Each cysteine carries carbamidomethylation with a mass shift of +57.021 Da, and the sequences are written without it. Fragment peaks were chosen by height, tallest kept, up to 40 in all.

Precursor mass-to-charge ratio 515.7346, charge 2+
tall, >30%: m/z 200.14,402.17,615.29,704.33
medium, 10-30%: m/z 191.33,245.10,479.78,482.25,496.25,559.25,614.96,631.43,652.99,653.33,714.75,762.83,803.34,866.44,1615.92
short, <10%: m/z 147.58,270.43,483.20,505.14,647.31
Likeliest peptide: NLPM(ox)PDGDR, 0.90
Molecular formula: C41H67N13O16S
Theoretical neutral mass: 1029.4549 Da
Error: -0.3 ppm
Cleavages seen: 2 of 8
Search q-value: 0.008
From protein: Ferredoxin-dependent glutamate synthase 2 (gltS, P55038)
Protein positions: 99-107
Observed mass: 1029.455 Da
Annotated peaks:
* 200.14 = a2
* 402.17 = y7 2+
* 559.25 = y5
* 803.34 = y7

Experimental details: Sample: Synechocystis sp. PCC 6803 substr. GT-S. The digest was prepared with trypsin. Tandem mass spectra were obtained on Q Exactive HF.